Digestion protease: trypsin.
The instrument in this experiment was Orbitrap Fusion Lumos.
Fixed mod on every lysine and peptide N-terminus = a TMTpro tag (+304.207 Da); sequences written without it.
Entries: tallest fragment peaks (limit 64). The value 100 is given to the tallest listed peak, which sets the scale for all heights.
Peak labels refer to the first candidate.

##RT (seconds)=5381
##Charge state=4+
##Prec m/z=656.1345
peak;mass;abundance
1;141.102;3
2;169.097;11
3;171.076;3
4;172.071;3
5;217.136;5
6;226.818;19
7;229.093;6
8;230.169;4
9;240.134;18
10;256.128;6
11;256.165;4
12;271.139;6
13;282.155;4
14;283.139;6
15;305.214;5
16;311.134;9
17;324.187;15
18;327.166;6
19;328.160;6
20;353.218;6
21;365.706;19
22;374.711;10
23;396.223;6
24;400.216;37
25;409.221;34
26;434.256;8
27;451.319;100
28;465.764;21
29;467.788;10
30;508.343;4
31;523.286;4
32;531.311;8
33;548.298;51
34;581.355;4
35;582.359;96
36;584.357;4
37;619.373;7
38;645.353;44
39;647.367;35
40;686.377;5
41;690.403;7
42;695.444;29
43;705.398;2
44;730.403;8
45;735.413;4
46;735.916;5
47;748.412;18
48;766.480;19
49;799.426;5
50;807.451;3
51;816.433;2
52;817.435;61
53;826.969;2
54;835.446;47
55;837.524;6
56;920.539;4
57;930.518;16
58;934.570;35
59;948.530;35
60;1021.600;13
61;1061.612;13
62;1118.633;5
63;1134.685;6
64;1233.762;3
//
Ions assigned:
451.319 y(1) +K
582.359 y(2) +M
695.444 y(3) +L
766.480 y(4) +A
837.524 y(5) +A
934.570 y(6) +P
467.788 y(6)^2
1021.600 y(7) +S
1134.685 y(8) +L
1233.762 y(9) +V
434.256 b(1) +E
548.298 b(2) +N
647.367 b(3) +V
748.412 b(4) +T
835.446 b(5) +S
948.530 b(6) +I
1061.612 b(7) +I
1118.633 b(8) +G
730.403 b(4)-H2O
817.435 b(5)-H2O
930.518 b(6)-H2O
619.373 a(3)
807.451 a(5)
920.539 a(6)
141.102 internal PA-CO
169.097 internal PA
172.071 internal GN
229.093 internal GNG
240.134 internal PAA
256.128 internal SPA
256.165 internal GVV
271.139 internal NGV
327.166 internal SPAA
328.160 internal GNGV
353.218 internal PAAL
305.214 tag ion
Ranked matches:
  ENVTSIIGNGVVLSPAALMK	99%
Matched intensity: 71%
Backbone bonds with an ion: 17 of 19
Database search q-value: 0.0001
Residues whose order the peaks leave open: N9-V11